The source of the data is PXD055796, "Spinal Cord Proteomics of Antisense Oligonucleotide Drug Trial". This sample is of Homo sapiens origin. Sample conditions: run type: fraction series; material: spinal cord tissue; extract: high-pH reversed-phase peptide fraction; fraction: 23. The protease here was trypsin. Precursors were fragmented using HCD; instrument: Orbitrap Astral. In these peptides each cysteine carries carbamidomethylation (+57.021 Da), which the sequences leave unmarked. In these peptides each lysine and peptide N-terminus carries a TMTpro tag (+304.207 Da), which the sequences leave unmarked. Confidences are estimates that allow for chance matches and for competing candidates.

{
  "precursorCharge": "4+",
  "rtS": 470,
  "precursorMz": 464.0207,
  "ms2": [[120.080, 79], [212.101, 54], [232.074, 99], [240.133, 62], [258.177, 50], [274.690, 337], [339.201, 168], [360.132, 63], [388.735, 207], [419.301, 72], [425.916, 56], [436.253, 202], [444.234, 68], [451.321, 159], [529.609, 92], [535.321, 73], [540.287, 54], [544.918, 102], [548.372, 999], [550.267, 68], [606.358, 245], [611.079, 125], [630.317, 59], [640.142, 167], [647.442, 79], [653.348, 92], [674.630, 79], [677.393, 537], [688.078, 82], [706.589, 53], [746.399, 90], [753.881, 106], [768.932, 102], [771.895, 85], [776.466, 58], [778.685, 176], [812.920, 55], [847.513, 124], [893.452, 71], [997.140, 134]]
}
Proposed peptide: MVAAVACAQVPK, 99%
Elemental formula: C69[13C]14H143N17[15N]4O21S2
Error: -1.2 ppm
Share of listed intensity explained: 53%
Protein: Methylcrotonoyl-CoA carboxylase beta chain, mitochondrial (MCCC2, Q9HCC0)
Protein positions: 425-436
Organism: Homo sapiens
Measured neutral mass: 1852.054 Da
Identified fragments:
548.372 → y2
677.393 → b4
274.690 → y2++
606.358 → b3
436.253 → b1
451.321 → y1
847.513 → b6
232.074 → internal AC
647.442 → y3
535.321 → b2
360.132 → internal CAQ
776.466 → b5